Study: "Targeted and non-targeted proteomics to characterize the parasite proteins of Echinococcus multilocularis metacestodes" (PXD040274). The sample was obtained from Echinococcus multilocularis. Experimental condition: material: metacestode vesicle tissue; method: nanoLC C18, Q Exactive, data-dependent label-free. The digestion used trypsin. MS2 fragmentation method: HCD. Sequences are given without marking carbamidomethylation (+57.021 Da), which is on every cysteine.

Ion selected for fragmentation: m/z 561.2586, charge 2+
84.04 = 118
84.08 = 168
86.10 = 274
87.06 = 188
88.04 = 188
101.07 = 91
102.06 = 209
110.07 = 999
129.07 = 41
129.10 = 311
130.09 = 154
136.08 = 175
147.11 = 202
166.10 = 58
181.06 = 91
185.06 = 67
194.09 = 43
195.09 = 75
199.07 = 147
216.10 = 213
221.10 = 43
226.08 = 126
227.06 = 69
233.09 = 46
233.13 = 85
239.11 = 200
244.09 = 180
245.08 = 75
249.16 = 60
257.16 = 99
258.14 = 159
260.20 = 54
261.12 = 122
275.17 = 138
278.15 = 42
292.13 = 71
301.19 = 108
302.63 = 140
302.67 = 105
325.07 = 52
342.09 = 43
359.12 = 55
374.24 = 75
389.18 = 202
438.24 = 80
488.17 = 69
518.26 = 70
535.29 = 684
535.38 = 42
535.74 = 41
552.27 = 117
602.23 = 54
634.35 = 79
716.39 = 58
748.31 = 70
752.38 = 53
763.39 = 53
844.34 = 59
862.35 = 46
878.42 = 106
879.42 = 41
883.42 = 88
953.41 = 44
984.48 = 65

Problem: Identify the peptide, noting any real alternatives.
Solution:
1. NEDEVPYQK	secure

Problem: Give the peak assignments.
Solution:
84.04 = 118 immonium E-H2O
84.08 = 168 immonium K-NH3
86.10 = 274 none
87.06 = 188 a(1)
88.04 = 188 immonium D
101.07 = 91 immonium Q
102.06 = 209 immonium E
110.07 = 999 none
129.07 = 41 none
129.10 = 311 y(1)-H2O
130.09 = 154 y(1)-NH3
136.08 = 175 immonium Y
147.11 = 202 y(1)
166.10 = 58 none
181.06 = 91 none
185.06 = 67 none
194.09 = 43 none
195.09 = 75 none
199.07 = 147 none
216.10 = 213 a(2)
221.10 = 43 none
226.08 = 126 b(2)-H2O
227.06 = 69 b(2)-NH3
233.09 = 46 none
233.13 = 85 none
239.11 = 200 none
244.09 = 180 b(2)
245.08 = 75 none
249.16 = 60 none
257.16 = 99 y(2)-H2O
258.14 = 159 y(2)-NH3
260.20 = 54 none
261.12 = 122 none
275.17 = 138 y(2)
278.15 = 42 none
292.13 = 71 none
301.19 = 108 none
302.63 = 140 none
302.67 = 105 none
325.07 = 52 none
342.09 = 43 b(3)-NH3
359.12 = 55 b(3)
374.24 = 75 none
389.18 = 202 int. PYQ
438.24 = 80 y(3)
488.17 = 69 b(4)
518.26 = 70 y(4)-NH3
535.29 = 684 y(4)
535.38 = 42 none
535.74 = 41 none
552.27 = 117 none
602.23 = 54 none
634.35 = 79 y(5)
716.39 = 58 none
748.31 = 70 none
752.38 = 53 none
763.39 = 53 y(6)
844.34 = 59 none
862.35 = 46 none
878.42 = 106 y(7)
879.42 = 41 none
883.42 = 88 none
953.41 = 44 none
984.48 = 65 none
Likely co-fragmented peptide: HTMSYQNLK, charge 2, m/z 561.28; its peaks: b(2) = 239.11, y(2) = 260.20, y(3) = 374.24, b(6) = 748.31, b(7) = 862.35, y(8) = 984.48